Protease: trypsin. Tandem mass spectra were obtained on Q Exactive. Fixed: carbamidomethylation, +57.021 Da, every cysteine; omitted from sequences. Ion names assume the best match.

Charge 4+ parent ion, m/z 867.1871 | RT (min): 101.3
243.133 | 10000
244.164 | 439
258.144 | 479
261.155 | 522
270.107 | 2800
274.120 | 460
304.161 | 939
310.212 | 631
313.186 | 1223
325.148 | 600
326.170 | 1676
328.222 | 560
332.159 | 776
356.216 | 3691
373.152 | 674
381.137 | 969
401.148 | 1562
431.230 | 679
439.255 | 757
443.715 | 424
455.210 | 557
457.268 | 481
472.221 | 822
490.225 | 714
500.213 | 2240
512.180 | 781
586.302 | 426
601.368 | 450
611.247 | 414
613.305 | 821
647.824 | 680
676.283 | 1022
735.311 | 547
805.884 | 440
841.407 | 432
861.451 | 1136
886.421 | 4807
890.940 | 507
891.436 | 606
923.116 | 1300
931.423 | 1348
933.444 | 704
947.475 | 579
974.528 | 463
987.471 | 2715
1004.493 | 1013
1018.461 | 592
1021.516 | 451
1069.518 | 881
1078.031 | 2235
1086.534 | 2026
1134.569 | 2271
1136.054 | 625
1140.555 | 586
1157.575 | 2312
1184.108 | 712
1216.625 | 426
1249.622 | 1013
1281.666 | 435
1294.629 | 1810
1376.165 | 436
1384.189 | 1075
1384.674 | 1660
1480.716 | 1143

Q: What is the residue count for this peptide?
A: 31 residues.

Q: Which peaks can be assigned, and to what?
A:
243.133: b2
270.107: int(PGD)
304.161: y2
328.222: a3
356.216: b3
401.148: int(PGDM)
443.715: y8^2
472.221: y4-H2O
490.225: y4
500.213: int(PGDMV)
647.824: y12^2
676.283: y6
861.451: y15^2
886.421: y8
923.116: y25^3
947.475: y17^2
987.471: y9
1004.493: y18^2
1069.518: y10-NH3
1078.031: y19^2
1086.534: y10
1134.569: y20^2
1140.555: y11-NH3
1157.575: y11
1184.108: y21^2
1249.622: y22^2
1281.666: b23-H2O^2
1294.629: y12
1384.189: y25^2
1480.716: y13

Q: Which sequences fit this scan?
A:
1. LELITEPGDMVIFNGDKLWHAVTPLGEGEER: 0.99

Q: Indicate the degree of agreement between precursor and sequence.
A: The calculated m/z is 867.1894, so the error is -2.7 ppm.